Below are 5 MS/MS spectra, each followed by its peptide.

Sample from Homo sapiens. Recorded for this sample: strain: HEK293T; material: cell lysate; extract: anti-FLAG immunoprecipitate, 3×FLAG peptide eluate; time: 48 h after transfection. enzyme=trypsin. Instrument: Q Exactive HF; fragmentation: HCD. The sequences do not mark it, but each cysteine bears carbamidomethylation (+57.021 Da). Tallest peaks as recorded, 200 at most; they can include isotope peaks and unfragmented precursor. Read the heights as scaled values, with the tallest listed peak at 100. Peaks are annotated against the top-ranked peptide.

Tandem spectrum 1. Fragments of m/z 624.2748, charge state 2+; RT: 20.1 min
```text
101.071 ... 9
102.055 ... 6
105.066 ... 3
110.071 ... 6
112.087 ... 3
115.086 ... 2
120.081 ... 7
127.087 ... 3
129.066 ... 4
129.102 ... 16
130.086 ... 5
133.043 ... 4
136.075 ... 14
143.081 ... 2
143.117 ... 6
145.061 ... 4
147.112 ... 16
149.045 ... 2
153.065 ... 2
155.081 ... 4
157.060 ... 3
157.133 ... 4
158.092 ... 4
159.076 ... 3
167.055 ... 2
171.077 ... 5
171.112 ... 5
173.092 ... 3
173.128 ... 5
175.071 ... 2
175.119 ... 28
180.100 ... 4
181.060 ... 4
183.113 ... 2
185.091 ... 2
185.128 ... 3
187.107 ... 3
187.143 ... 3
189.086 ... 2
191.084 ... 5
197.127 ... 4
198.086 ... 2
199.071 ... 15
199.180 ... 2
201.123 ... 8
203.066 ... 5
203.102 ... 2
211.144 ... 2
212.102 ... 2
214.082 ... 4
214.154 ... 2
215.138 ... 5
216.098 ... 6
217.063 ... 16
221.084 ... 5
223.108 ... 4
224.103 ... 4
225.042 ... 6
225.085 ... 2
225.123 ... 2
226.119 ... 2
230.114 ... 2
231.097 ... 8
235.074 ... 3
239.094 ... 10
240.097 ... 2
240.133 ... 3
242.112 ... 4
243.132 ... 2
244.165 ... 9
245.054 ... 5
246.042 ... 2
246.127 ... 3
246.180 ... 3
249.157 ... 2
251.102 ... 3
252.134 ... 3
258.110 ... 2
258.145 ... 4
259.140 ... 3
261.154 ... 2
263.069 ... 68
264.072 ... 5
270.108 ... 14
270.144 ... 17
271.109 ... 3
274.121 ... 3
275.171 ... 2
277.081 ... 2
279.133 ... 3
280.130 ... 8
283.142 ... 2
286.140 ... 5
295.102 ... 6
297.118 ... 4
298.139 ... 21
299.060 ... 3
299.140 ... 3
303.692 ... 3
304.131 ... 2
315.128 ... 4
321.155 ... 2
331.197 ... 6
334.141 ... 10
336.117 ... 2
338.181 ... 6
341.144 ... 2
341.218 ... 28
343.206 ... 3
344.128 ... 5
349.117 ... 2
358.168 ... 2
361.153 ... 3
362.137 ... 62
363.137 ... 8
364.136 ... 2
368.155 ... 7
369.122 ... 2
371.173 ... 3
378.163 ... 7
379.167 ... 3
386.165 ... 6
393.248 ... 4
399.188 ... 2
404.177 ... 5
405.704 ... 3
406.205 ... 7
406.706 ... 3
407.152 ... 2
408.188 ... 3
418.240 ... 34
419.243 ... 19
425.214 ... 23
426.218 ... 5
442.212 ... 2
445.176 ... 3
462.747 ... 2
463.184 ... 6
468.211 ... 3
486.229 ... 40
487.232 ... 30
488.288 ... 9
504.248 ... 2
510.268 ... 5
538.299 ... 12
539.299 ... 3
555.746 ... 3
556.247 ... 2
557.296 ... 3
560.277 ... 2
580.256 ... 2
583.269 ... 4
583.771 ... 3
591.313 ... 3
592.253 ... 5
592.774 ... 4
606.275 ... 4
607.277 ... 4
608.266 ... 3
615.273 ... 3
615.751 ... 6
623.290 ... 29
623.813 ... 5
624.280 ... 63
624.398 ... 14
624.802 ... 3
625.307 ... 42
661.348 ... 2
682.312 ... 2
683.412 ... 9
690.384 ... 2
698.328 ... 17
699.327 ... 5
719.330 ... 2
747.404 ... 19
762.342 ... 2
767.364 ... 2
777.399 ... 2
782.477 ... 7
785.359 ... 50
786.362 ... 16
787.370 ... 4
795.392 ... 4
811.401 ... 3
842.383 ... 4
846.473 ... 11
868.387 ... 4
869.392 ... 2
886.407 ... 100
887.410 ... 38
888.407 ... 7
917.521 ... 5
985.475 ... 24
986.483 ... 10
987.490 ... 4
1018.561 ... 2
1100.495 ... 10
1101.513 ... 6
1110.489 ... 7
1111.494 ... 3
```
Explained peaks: 112.087: imm. R-NH3; 133.043: imm. C(cam); 136.075: imm. Y; 158.092: y1-NH3; 171.077: int. TS-H2O; 173.128: int. VT-CO; 175.119: y1; 183.113: int. VT-H2O; 189.086: int. TS; 199.071: b2-CH4SO; 201.123: int. VT; 223.108: int. SY-CO; 235.074: a2; 246.127: int. CI-CO; 251.102: int. SY; 263.069: b2; 264.072: b2+i; 274.121: int. CI; 298.139: b3-CH4SO; 299.140: b3-CH4SO+i; 321.155: y2-NH3; 334.141: a3; 338.181: y2; 344.128: b3-H2O; 349.117: int. TSC; 361.153: int. SCI; 362.137: b3; 363.137: b3+i; 399.188: b4-CH4SO; 408.188: y3-NH3; 425.214: y3; 426.218: y3+i; 445.176: b4-H2O; 463.184: b4; 538.299: y4; 539.299: y4+i; 698.328: y5; 699.327: y5+i; 785.359: y6; 786.362: y6+i; 787.370: y6+2i; 886.407: y7; 887.410: y7+i; 888.407: y7+2i; 985.475: y8; 986.483: y8+i; 987.490: y8+2i; 1100.495: y9
Call: M(ox)DVTSCISYR (confidence 0.99)
PTMs: oxidation on M1; Molecular formula: C50H82N14O19S2; Share of listed intensity explained: 41%; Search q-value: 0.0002; Neutral mass: 1246.535 Da

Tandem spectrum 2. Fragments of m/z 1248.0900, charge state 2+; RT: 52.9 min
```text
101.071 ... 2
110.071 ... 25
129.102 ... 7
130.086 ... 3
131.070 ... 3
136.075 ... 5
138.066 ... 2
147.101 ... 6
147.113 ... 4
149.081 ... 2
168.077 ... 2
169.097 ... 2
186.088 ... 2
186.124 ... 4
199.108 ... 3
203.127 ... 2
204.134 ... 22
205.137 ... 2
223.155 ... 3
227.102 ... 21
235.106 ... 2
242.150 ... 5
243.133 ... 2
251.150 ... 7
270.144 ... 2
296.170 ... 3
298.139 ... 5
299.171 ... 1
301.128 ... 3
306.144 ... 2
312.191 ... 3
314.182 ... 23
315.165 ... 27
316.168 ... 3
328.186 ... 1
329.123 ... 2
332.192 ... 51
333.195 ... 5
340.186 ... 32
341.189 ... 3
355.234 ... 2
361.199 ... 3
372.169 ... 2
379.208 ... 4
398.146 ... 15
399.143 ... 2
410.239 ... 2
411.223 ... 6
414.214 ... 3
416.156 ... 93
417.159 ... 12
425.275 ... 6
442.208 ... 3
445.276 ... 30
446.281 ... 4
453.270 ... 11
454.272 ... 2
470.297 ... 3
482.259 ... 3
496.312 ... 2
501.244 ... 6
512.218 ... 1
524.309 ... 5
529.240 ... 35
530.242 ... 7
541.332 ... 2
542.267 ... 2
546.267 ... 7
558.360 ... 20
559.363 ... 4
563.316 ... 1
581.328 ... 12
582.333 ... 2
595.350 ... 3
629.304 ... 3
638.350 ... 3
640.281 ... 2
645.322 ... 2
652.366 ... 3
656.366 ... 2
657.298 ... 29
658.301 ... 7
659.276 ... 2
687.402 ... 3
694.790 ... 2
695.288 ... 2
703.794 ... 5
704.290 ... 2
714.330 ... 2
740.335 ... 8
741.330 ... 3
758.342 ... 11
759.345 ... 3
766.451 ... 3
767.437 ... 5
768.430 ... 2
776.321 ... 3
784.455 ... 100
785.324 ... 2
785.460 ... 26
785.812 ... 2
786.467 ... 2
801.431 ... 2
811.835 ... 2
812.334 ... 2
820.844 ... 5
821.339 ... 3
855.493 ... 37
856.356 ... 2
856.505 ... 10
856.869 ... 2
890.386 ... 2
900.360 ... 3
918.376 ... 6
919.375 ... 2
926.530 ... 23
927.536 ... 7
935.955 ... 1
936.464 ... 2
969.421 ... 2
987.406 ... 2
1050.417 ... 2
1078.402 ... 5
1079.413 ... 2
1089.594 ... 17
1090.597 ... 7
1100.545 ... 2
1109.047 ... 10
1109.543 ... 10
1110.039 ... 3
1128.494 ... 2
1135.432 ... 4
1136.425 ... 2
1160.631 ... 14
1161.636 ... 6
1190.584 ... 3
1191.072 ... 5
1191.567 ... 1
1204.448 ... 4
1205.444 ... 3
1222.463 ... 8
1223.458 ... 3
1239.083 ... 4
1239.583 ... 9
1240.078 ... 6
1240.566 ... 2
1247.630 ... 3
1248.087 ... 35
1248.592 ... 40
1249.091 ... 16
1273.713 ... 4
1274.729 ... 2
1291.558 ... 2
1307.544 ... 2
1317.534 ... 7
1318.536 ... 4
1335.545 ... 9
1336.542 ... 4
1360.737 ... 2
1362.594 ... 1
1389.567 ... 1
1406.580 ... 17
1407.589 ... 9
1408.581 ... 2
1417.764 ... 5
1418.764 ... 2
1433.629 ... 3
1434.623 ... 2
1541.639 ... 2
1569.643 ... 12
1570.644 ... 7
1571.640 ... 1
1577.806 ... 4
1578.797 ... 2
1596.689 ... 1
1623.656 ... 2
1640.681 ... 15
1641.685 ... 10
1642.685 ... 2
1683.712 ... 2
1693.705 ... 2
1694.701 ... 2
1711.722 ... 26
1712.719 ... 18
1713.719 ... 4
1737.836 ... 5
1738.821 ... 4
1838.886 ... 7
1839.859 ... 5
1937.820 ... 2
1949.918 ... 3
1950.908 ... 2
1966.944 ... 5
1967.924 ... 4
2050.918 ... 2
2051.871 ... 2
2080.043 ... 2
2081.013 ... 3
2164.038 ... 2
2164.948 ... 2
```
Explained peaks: 101.071: imm. Q; 110.071: imm. H; 129.102: y1-H2O; 130.086: y1-NH3; 136.075: imm. Y; 147.113: y1; 169.097: int. AP; 186.088: int. QG; 186.124: y2-H2O; 199.108: int. PE-CO; 204.134: y2; 205.137: y2+i; 223.155: int. HL-CO; 227.102: int. PE; 235.106: int. AY; 242.150: int. LQ; 243.133: int. EL; 251.150: int. HL; 298.139: int. APE; 299.171: int. IQG; 301.128: int. YH; 306.144: int. AYA; 314.182: y3-H2O; 315.165: y3-NH3; 316.168: y3-NH3+i; 332.192: y3; 333.195: y3+i; 340.186: int. PEL; 341.189: int. PEL+i; 355.234: int. LIQ; 379.208: int. HLQ; 398.146: b3-H2O; 411.223: int. APEL; 414.214: int. YHL; 416.156: b3; 417.159: b3+i; 445.276: y4; 446.281: y4+i; 453.270: int. PELI; 454.272: int. PELI+i; 501.244: a4; 529.240: b4; 530.242: b4+i; 541.332: y5-NH3; 558.360: y5; 559.363: y5+i; 581.328: int. PELIQ; 582.333: int. PELIQ+i; 629.304: a5; 638.350: int. PELIQG; 657.298: b5; 658.301: b5+i; 659.276: b11-H2O^2; 687.402: y6; 694.790: b12-H2O^2; 695.288: b12-H2O^2+i; 703.794: b12^2; 704.290: b12^2+i; 740.335: b6-H2O; 758.342: b6; 759.345: b6+i; 766.451: y7-H2O; 776.321: b13-H2O^2; 784.455: y7; 785.324: b13^2; 785.460: y7+i; 786.467: y7+2i; 811.835: b14-H2O^2; 812.334: b14-H2O^2+i; 820.844: b14^2; 821.339: b14^2+i; 855.493: y8; 856.356: b15^2; 890.386: a7; 900.360: b7-H2O; 918.376: b7; 919.375: b7+i; 926.530: y9; 927.536: y9+i; 1050.417: a8; 1078.402: b8; 1079.413: b8+i; 1089.594: y10; 1090.597: y10+i; 1109.047: y20^2; 1109.543: y20^2+i; 1110.039: y20^2+2i; 1135.432: b9; 1160.631: y11; 1161.636: y11+i; 1190.584: y21^2; 1204.448: b10-H2O; 1205.444: b10-H2O+i; 1222.463: b10; 1223.458: b10+i; 1239.083: p-H2O^2; 1239.583: p-NH3^2; 1240.078: p-NH3^2+i; 1248.087: p^2; 1248.592: p^2+i; 1249.091: p^2+2i; 1273.713: y12; 1307.544: a11; 1317.534: b11-H2O; 1318.536: b11-H2O+i; 1335.545: b11; 1336.542: b11+i; 1360.737: y13; 1389.567: b12-NH3; 1406.580: b12; 1407.589: b12+i; 1408.581: b12+2i; 1417.764: y14; 1418.764: y14+i; 1569.643: b13; 1570.644: b13+i; 1571.640: b13+2i; 1577.806: y15; 1578.797: y15+i; 1623.656: b14-NH3; 1640.681: b14; 1641.685: b14+i; 1642.685: b14+2i; 1693.705: b15-H2O; 1694.701: b15-NH3; 1711.722: b15; 1712.719: b15+i; 1713.719: b15+2i; 1737.836: y16; 1838.886: y17; 1937.820: b17; 1949.918: y18-NH3; 1950.908: y18-NH3+i; 1966.944: y18
Call: DYHLQTCCGSLAYAAPELIQGK (confidence 0.99)
PTMs: only the fixed ones; Molecular formula: C108H167N29O35S2; Share of listed intensity explained: 88%; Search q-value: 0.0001; Neutral mass: 2494.165 Da

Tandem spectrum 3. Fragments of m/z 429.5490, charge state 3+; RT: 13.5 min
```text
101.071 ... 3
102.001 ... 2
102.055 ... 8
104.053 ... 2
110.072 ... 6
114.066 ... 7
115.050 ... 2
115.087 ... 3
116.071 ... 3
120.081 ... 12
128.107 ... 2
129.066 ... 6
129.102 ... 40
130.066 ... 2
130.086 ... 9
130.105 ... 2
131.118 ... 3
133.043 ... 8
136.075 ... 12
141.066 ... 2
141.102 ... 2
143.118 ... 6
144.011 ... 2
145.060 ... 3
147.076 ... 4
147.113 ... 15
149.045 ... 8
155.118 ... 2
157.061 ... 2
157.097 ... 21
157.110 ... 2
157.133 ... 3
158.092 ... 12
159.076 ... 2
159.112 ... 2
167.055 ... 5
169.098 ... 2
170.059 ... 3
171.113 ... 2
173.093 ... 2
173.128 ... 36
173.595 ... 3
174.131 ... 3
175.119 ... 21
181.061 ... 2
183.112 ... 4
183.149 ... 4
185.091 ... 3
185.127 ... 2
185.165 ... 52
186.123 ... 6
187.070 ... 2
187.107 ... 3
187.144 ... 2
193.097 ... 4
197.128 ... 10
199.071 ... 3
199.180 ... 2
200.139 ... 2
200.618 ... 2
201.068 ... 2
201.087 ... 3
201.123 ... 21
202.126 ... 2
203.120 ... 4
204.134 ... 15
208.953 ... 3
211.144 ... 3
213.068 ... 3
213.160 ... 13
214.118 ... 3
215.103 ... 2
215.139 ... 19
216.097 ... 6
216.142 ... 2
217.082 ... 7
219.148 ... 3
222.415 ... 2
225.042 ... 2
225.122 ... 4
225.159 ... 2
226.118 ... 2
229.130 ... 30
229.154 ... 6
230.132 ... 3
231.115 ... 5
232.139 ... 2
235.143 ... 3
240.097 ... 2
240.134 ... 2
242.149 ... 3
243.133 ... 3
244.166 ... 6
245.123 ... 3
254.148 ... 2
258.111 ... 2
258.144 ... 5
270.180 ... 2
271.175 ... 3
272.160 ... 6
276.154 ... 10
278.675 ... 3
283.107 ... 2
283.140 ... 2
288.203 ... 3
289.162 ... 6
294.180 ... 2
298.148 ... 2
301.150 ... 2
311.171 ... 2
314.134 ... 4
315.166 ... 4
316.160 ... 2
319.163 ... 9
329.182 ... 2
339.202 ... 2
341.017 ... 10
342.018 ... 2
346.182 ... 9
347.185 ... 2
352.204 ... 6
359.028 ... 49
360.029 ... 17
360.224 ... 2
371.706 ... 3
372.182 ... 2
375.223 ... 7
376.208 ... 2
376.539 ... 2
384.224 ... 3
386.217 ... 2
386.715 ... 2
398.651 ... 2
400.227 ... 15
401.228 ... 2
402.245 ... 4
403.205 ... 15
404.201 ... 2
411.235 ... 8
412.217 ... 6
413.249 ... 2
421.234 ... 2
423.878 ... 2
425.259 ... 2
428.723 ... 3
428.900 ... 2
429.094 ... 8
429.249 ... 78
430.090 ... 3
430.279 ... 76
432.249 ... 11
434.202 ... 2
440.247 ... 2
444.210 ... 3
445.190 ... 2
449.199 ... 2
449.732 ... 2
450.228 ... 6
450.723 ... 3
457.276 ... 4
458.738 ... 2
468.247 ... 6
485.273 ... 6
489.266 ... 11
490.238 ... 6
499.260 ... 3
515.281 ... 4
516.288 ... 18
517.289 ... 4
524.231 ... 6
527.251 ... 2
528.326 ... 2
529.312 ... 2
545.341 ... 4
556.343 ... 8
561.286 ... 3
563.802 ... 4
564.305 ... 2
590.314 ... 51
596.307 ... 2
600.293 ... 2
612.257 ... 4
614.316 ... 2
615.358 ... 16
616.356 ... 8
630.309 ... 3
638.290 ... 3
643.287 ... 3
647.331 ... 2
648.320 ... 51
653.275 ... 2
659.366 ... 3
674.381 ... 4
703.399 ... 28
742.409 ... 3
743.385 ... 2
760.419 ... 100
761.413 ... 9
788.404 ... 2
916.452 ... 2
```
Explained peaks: 101.071: imm. Q; 102.055: imm. E; 104.053: imm. M; 133.043: a1; 157.110: y1-H2O; 158.092: y1-NH3; 175.119: y1; 200.618: y3^2; 376.208: y9^3; 376.539: y9^3+i; 400.227: y3; 401.228: y3+i; 423.878: p-NH3^3; 444.210: b7^2; 449.732: y7-H2O^2; 450.228: y7-NH3^2; 458.738: y7^2; 515.281: y8^2; 528.326: y4; 563.802: y9^2; 564.305: y9^2+i; 659.366: y5; 788.404: y6; 916.452: y7
Call: CPLQEMKPQR (confidence 0.90)
PTMs: only the fixed ones; Molecular formula: C53H91N17O16S2; Share of listed intensity explained: 8%; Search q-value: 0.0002; Neutral mass: 1285.625 Da

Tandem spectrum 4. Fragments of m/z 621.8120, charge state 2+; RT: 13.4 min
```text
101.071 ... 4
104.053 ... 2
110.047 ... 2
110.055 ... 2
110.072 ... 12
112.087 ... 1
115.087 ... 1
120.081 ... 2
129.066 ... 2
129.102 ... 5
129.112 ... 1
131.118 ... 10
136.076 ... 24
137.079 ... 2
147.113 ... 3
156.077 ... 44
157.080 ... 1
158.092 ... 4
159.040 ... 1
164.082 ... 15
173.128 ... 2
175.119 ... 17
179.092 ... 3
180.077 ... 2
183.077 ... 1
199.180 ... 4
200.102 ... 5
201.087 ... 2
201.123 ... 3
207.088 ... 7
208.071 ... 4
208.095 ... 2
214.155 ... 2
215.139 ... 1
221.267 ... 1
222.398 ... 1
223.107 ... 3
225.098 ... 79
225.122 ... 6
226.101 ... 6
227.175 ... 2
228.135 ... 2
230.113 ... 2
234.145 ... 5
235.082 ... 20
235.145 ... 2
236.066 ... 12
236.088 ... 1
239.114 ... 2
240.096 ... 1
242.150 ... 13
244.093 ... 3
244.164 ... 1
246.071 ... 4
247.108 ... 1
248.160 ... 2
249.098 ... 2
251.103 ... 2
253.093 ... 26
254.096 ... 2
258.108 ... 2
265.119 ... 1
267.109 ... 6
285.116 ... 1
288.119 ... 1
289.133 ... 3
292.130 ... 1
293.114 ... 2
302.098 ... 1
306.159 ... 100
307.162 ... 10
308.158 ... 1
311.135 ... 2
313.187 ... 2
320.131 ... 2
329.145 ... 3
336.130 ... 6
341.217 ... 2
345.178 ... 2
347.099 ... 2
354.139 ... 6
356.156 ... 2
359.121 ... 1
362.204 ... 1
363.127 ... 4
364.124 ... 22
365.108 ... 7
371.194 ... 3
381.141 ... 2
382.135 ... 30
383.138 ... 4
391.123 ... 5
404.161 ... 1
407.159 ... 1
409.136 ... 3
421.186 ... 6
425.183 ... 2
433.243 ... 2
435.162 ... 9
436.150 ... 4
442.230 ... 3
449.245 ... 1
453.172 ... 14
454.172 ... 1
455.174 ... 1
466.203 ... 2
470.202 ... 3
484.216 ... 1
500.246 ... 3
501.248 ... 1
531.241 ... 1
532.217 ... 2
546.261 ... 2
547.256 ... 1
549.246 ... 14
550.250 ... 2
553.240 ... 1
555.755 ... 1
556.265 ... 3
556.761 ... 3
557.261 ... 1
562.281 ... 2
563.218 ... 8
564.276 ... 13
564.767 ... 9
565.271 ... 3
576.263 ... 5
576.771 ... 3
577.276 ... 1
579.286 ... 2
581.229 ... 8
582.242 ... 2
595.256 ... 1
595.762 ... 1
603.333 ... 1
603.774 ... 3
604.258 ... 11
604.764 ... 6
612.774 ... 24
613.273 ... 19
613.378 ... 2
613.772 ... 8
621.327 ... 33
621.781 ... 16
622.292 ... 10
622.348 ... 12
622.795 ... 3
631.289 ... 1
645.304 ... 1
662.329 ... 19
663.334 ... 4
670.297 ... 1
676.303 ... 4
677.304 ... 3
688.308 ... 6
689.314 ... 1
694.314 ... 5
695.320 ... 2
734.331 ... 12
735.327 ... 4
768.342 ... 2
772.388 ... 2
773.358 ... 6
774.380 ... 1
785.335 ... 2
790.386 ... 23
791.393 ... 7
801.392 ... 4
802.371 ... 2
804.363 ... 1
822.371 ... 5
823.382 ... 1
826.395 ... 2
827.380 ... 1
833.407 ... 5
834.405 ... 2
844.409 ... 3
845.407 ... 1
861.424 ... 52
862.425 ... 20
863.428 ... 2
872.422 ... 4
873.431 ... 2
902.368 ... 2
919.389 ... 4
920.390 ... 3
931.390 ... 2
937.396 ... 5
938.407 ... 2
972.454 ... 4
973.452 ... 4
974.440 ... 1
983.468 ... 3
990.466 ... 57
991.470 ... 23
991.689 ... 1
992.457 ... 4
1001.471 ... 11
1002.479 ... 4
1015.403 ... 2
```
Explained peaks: 101.071: imm. Q; 104.053: imm. M; 110.072: imm. H; 129.102: y1-H2O; 147.113: y1; 214.155: a2; 225.122: b2-NH3; 234.145: y2; 242.150: b2; 345.178: y3-H2O; 371.194: b3; 442.230: b4; 500.246: y4; 501.248: y4+i; 556.265: y10-H2O^2; 556.761: y10-NH3^2; 557.261: y10-NH3^2+i; 631.289: y5; 670.297: y6-H2O; 688.308: y6; 689.314: y6+i; 801.392: y7; 872.422: y8; 873.431: y8+i; 983.468: y9-H2O; 992.457: b9-NH3; 1001.471: y9; 1002.479: y9+i
Call: LQEALGMHESK (confidence 0.90)
PTMs: none; Molecular formula: C52H87N15O18S; Share of listed intensity explained: 9%; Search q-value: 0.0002; Neutral mass: 1241.609 Da

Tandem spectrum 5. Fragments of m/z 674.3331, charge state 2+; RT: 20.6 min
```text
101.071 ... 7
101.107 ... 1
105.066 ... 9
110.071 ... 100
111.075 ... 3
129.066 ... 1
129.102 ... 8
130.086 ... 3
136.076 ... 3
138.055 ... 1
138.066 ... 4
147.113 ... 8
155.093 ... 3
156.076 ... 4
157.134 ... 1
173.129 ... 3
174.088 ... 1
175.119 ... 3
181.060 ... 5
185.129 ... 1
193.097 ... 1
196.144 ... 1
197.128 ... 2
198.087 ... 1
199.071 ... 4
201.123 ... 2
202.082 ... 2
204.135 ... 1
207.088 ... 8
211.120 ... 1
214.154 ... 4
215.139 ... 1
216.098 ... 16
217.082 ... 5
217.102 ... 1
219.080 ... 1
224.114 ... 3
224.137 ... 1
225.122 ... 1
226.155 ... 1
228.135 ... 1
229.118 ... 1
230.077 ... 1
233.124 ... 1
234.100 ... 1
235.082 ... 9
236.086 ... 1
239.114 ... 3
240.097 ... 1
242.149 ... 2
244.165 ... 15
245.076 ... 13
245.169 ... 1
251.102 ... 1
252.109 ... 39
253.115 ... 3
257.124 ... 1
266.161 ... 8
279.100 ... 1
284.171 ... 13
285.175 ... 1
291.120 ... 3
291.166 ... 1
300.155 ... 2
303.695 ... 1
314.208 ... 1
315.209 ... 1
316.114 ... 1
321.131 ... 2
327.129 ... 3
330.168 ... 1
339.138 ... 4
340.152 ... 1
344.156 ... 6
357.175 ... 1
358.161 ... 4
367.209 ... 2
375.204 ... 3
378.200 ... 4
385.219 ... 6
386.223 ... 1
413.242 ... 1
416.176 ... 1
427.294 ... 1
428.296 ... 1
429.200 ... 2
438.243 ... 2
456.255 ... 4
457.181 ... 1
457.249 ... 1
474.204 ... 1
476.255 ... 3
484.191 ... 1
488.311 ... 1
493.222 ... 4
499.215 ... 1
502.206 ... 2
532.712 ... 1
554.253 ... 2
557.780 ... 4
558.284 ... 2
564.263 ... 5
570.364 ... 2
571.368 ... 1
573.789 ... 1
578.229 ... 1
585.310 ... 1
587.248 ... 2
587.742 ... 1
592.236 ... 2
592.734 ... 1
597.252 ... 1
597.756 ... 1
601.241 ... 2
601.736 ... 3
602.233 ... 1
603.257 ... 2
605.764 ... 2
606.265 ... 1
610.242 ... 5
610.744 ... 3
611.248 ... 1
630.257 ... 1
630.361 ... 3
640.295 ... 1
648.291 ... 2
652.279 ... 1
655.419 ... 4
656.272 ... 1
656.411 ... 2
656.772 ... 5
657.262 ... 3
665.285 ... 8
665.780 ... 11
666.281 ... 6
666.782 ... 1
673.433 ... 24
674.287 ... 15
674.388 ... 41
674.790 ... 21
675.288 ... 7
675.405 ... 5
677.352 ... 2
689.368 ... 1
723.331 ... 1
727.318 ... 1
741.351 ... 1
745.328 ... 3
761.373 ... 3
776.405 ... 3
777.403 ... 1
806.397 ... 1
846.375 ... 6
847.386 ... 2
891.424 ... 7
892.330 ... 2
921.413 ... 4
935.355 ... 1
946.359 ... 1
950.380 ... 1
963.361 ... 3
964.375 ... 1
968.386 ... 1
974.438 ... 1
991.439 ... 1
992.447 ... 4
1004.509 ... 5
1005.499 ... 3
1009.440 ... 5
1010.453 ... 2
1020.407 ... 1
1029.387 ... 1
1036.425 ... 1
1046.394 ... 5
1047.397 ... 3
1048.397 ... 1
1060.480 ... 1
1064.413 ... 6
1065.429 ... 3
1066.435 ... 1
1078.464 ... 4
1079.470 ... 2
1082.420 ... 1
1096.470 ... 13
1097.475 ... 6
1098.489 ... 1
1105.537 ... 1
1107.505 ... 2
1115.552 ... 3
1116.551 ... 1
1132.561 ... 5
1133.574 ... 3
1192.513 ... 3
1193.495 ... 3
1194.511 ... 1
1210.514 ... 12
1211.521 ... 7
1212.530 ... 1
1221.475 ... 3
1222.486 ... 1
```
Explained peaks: 101.071: imm. Q; 101.107: imm. K; 129.102: y1-H2O; 130.086: y1-NH3; 147.113: y1; 198.087: b2-H2O; 199.071: b2-NH3; 216.098: b2; 217.102: b2+i; 226.155: y2-H2O; 244.165: y2; 245.169: y2+i; 327.129: b3-NH3; 344.156: b3; 375.204: y3; 476.255: y4; 554.253: b5-H2O; 557.780: y10-H2O^2; 558.284: y10-H2O^2+i; 689.368: y6; 891.424: y8; 1004.509: y9; 1132.561: y10; 1133.574: y10+i
Call: SQQLDSNVTMPK (confidence 0.99)
PTMs: none; Molecular formula: C55H94N16O21S; Share of listed intensity explained: 14%; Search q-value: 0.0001; Neutral mass: 1346.652 Da